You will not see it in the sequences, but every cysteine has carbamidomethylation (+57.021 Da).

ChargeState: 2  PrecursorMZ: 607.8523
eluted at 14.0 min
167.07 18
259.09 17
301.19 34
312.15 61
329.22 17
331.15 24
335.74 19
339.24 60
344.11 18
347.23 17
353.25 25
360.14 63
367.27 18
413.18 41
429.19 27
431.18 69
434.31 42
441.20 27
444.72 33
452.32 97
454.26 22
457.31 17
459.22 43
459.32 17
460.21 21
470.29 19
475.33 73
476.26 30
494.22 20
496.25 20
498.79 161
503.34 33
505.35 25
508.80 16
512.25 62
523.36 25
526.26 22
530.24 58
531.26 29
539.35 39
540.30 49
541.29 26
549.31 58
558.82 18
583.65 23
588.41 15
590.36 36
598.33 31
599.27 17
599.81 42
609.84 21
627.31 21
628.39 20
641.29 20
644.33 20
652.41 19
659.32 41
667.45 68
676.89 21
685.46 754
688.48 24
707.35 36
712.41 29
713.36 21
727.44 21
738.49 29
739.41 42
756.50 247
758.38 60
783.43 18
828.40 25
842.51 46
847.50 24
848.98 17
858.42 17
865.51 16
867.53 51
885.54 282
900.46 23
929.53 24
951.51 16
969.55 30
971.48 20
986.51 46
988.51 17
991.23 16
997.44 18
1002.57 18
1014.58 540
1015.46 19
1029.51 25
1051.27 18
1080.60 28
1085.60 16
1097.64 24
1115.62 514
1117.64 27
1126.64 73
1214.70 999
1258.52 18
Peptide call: VTEEAPLKLSK (confidence 0.99)
Formula: C54H95N13O18
Theoretical neutral mass: 1213.6918 Da
Intensity explained: 67%
Backbone bonds with an ion: 8 of 10
From protein: Alpha-1-antitrypsin (SERPINA1, P01009)
Organism: Homo sapiens
Termini: one end was not made by the enzyme
Order taken from the database: L9-K11
Marked peaks: 347.23 [y3]; 475.33 [y4]; 588.41 [y5]; 685.46 [y6]; 756.50 [y7]; 885.54 [y8]; 1014.58 [y9]; 1115.62 [y10]; 530.24 [b5]; 329.22 [y3-H2O]; 457.31 [y4-H2O]; 667.45 [y6-H2O]; 738.49 [y7-H2O]; 867.53 [y8-H2O]; 498.79 [y9-H2O²⁺]; 549.31 [y10-H2O²⁺]; 312.15 [b3-H2O]; 441.20 [b4-H2O]; 1214.70 [precursor]; 259.09 [int EE]; 339.24 [int PLK]; 360.14 [int TEE]; 452.32 [int PLKL]; 539.35 [int PLKLS]

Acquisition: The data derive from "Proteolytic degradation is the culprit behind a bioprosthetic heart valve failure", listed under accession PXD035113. Source species: Homo sapiens. For digestion, trypsin was used. Data acquired on maXis.